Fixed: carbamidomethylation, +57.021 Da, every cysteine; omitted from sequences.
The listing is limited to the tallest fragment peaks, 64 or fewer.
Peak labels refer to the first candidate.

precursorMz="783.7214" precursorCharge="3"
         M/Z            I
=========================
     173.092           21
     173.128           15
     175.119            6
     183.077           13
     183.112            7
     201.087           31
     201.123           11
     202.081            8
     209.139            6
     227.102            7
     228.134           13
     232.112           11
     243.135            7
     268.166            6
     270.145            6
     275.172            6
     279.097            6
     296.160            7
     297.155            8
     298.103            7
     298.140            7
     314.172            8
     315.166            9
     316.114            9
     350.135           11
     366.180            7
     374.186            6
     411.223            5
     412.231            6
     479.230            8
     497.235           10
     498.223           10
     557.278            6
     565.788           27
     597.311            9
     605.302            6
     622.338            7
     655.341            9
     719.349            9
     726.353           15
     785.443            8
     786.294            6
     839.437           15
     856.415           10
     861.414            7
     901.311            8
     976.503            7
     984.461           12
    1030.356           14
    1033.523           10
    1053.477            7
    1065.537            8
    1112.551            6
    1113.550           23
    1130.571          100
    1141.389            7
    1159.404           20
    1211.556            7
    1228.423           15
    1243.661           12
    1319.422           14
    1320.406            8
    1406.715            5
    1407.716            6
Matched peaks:
y2 +QK: 275.172
y3 +H: 412.231
y5 +AN: 597.311
y6 +E: 726.353
y7 +L: 839.437
y8 +H: 976.503
y9 +G: 1033.523
y10 +P: 1130.571
y10++: 565.788
y11 +L: 1243.661
y11++: 622.338
y12 +Y: 1406.715
y15++ +EAD: 861.414
b2 +EA: 201.087
b3 +L: 314.172
y10-H2O: 1112.551
y10-NH3: 1113.550
y10-NH3++: 557.278
b2-H2O: 183.077
b3-H2O: 296.160
b5-H2O: 497.235
b5-NH3: 498.223
a2: 173.092
int. SL-CO: 173.128
int. SL-H2O: 183.112
int. SL: 201.123
int. NS: 202.081
int. LN: 228.134
int. LE: 243.135
int. LPG: 268.166
int. DY: 279.097
int. LNS-H2O: 297.155
int. EAD-H2O: 298.103
int. LNS: 315.166
int. EAD: 316.114
int. ADY: 350.135
int. PGHLEA: 605.302
y12 iso1: 1407.716
Peptide matches:
  EALNSLEADYLPGHLEANHQK | 99%
Formula: C102H157N29O35
Calculated mass: 2348.1397 Da
Error: +1.1 ppm
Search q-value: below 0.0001

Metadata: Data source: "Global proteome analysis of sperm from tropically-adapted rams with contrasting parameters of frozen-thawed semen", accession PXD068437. This sample is of Ovis aries origin. The sample: strain: hair sheep. Proteins were digested with trypsin. Spectra from Q Exactive Plus.